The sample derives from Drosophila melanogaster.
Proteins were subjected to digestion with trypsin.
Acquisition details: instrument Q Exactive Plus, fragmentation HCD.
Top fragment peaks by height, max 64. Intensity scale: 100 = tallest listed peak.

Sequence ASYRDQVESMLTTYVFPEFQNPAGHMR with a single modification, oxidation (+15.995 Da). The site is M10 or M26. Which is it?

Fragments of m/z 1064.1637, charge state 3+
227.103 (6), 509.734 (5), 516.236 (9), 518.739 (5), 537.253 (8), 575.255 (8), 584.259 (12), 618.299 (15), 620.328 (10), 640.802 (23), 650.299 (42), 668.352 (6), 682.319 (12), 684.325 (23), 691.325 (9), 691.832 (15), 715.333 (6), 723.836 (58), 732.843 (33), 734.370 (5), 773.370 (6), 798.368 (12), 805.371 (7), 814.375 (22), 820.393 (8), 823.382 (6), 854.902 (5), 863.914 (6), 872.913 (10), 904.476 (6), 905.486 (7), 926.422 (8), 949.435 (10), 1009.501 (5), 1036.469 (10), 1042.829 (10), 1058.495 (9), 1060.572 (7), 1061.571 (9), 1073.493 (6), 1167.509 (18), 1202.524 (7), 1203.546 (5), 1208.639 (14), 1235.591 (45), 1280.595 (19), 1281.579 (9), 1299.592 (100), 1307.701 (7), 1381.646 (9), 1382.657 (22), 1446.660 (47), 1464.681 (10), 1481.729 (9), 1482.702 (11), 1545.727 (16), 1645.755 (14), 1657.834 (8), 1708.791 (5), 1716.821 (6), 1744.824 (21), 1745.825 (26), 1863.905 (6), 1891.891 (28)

Judged by y11++ at 650.299, y12++ at 723.836 and y12 at 1446.660, the fit is to M26 and not to M10. The modification resides on M26; written in full, ASYRDQVESMLTTYVFPEFQNPAGHM(+15.99)R.

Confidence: 99%
Peaks accounted for:
y4: 516.236
y6: 684.325
y7: 798.368
y8: 926.422
y9: 1073.493
y9++: 537.253
y11: 1299.592
y11++: 650.299
y12: 1446.660
y12++: 723.836
y13: 1545.727
y13++: 773.370
y14: 1708.791
y14++: 854.902
y21++: 1235.591
b7: 820.393
b8: 949.435
b9: 1036.469
b9++: 518.739
b10: 1167.509
b10++: 584.259
b11: 1280.595
b11++: 640.802
b12: 1381.646
b12++: 691.325
b13: 1482.702
b14: 1645.755
b14++: 823.382
b15: 1744.824
b15++: 872.913
b16: 1891.891
y6-CH4SO: 620.328
y7-CH4SO: 734.370
y9-CH4SO: 1009.501
y11-H2O: 1281.579
y11-CH4SO++: 618.299
y12-CH4SO: 1382.657
y12-CH4SO++: 691.832
y13-CH4SO: 1481.729
b5-H2O: 575.255
b9-H2O++: 509.734
b12-H2O++: 682.319
b13-H2O: 1464.681
b13-H2O++: 732.843
b14-H2O++: 814.375
b15-H2O++: 863.914
a15: 1716.821
a16: 1863.905
prec-CH4SO+++: 1042.829
prec-NH3+++: 1058.495
PE internal: 227.103
b15 M+1: 1745.825